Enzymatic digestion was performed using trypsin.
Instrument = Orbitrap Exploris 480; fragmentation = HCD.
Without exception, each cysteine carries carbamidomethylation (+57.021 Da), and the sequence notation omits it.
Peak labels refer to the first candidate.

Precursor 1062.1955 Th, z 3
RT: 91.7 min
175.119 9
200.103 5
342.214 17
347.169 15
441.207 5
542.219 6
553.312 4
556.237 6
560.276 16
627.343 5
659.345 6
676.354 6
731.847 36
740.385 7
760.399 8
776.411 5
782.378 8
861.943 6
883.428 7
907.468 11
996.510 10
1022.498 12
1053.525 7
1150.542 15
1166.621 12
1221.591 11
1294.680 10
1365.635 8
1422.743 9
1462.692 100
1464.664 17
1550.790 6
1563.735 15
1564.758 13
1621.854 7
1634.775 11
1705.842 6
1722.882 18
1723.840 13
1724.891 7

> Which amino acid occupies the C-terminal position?
Arginine, R.

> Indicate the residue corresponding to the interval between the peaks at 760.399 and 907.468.
The spacing of 147.069 matches phenylalanine (F), whose residue mass is 147.068.

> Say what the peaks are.
- y1 +R, 175.12
- y3 +GD, 347.17
- y5 +NV, 560.28
- y6 +V, 659.35
- y7 +T, 760.40
- y8 +F, 907.47
- y9 +D, 1022.50
- y10 +Q, 1150.54
- y11 +A, 1221.59
- y13 +GS, 1365.64
- y14 +P, 1462.69
- y14++, 731.85
- y15 +T, 1563.74
- y15++, 782.38
- y16 +A, 1634.78
- y17 +A, 1705.84
- b3 +KNV, 342.21
- b5 +PN, 553.31
- b9, 883.43
- b10 +L, 996.51
- b11 +G, 1053.53
- b12 +L, 1166.62
- b14 +GA, 1294.68
- b15++ +G, 676.35
- b16 +A, 1422.74
- b17++ +G, 740.39
- b18 +A, 1550.79
- b19 +A, 1621.85
- b20 +T, 1722.88
- b20++, 861.94
- int(AQ), 200.10
- int(PGSAQ), 441.21
- int(PNSAGD), 542.22
- int(PGSAQD), 556.24

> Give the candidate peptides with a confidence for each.
#1 KNVPNSAGDLGLGAGAGAATPGSAQDFTVNVGDR: secure

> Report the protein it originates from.
Peptidoglycan-associated lipoprotein (pal, Q1MC73, Rhizobium johnstonii), residues 36 to 69.

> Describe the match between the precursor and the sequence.
Computed m/z 1062.1921, giving +3.2 ppm error.

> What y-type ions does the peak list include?
y1, y3, y5, y6, y7, y8, y9, y10, y11, y13, y14, y15, y16 and y17.